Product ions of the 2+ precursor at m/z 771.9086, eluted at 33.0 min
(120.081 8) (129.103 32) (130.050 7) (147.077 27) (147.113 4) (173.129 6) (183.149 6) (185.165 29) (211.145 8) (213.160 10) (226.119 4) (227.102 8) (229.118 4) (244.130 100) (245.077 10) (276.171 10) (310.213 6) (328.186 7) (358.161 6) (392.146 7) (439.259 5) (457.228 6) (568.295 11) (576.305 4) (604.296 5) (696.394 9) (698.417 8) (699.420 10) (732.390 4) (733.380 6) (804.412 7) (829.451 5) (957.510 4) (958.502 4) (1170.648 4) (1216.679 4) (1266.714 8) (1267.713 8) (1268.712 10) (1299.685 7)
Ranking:
  VLDEFKPLVEEPQ [almost certain]
PTMs: none; Theoretical neutral mass: 1541.7977 Da; Specificity: one end was not made by the enzyme
Interpreted peaks:
- 120.08: imm F
- 130.05: y1-NH3
- 147.08: y1
- 183.15: int. PL-CO
- 185.17: a2
- 211.15: int. PL
- 213.16: b2
- 226.12: y2-H2O
- 227.10: y2-NH3
- 229.12: int. LD
- 244.13: y2
- 245.08: int. DE
- 276.17: int. FK
- 310.21: int. PLV
- 328.19: b3
- 358.16: int. LDE
- 392.15: int. DEF
- 439.26: int. PLVE
- 457.23: b4
- 568.30: int. PLVEE
- 576.31: a5
- 604.30: b5
- 732.39: b6
- 829.45: b7
- 1170.65: b10
- 1299.69: b11

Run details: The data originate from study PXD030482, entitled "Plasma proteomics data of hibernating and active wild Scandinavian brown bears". Sample species: Ursus arctos arctos. Plasma proteomics of wild subadult Scandinavian brown bears sampled during hibernation (winter) and in the active state (summer). Paired winter and summer samples from the same bears allow identification of proteins linked to hibernation physiology. Conditions of this sample: material: blood plasma (EDTA); extract: 50K MWCO filter permeate. For digestion, trypsin was used. Fragmentation by HCD; spectra measured on Q Exactive HF.